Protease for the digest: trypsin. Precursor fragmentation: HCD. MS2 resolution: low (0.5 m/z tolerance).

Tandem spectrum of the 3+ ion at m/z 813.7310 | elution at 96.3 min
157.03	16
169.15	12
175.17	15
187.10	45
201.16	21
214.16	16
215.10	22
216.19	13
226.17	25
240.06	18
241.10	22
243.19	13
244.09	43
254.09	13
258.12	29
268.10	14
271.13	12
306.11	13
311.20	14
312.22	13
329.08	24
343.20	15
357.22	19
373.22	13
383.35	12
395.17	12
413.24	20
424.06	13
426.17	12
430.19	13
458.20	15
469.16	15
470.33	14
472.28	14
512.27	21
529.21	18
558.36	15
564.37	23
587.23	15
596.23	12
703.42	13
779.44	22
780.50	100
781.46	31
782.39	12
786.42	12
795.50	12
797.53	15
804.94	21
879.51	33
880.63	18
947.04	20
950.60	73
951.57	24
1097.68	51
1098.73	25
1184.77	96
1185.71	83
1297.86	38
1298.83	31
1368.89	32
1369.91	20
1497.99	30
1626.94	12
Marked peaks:
  175.17 y1
  564.37 y4
  780.50 y6
  879.51 y7
  950.60 y8
  1097.68 y9
  1297.86 y11
  1368.89 y12
  1497.99 y13
  187.10 b2
  529.21 b5
  947.04 y17-H2O++
  169.15 b2-H2O
  268.10 b3-H2O
  512.27 b5-NH3
  258.12 a3
  786.42 a8
  1184.77 y10 or y21++
  781.46 y6 13C
  880.63 y7 13C
  951.57 y8 13C
  1098.73 y9 13C
  1298.83 y11 13C
  1369.91 y12 13C
Candidate sequences:
1) ADVNEEGVQEALSFAVSEFNKR [0.99]
Modifications: none; Elemental formula: C105H163N29O38; Monoisotopic mass: 2438.1714 Da; Mass error: -0.1 ppm; Cleavages seen: 11 of 21; Order not shown by the fragments: A1-D2, V3-E5, E6-Q9, L12-S13, S17-E18, F19-K21